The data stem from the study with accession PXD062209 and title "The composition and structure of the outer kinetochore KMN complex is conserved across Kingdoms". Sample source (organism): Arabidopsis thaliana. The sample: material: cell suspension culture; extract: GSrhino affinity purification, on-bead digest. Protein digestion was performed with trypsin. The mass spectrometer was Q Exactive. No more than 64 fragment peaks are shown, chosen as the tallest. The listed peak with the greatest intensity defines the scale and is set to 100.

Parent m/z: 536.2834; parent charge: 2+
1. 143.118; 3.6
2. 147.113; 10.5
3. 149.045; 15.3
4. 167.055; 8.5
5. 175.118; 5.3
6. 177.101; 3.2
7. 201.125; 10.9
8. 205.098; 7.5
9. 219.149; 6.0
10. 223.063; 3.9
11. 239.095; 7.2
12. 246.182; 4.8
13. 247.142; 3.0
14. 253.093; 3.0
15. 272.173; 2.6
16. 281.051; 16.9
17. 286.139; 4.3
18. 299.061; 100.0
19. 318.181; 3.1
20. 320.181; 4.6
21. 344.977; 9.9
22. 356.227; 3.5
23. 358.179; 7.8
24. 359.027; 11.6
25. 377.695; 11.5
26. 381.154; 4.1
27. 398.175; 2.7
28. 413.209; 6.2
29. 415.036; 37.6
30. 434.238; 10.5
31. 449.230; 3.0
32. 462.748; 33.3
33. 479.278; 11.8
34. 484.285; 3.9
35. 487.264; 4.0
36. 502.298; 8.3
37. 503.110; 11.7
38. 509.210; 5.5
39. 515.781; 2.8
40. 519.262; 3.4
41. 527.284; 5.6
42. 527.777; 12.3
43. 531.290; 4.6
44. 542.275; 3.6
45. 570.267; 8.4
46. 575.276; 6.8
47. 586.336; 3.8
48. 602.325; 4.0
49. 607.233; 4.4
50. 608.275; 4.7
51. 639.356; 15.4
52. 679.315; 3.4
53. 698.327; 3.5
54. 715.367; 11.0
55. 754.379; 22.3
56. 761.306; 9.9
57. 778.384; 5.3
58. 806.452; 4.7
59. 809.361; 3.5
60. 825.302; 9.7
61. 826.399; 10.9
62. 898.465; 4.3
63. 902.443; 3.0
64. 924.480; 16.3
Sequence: FGIDHQQVK [99%]
Mods: none
Calculated monoisotopic mass: 1070.5509 Da
Mass error: +1.3 ppm
Backbone bonds with an ion: 8 of 8
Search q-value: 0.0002
Precursor neutral mass: 1070.552 Da
Order taken from the database: none
Fragment assignments:
* 147.113 = y1
* 177.101 = a2
* 205.098 = b2
* 246.182 = y2
* 286.139 = int GID
* 318.181 = b3
* 320.181 = y5++
* 356.227 = y3-H2O
* 377.695 = y6++
* 381.154 = int DHQ
* 434.238 = y7++
* 462.748 = y8++
* 484.285 = y4-H2O
* 502.298 = y4
* 509.210 = int DHQQ
* 527.284 = precursor-H2O++
* 542.275 = a5
* 570.267 = b5
* 639.356 = y5
* 698.327 = b6
* 754.379 = y6
* 809.361 = b7-NH3
* 924.480 = y8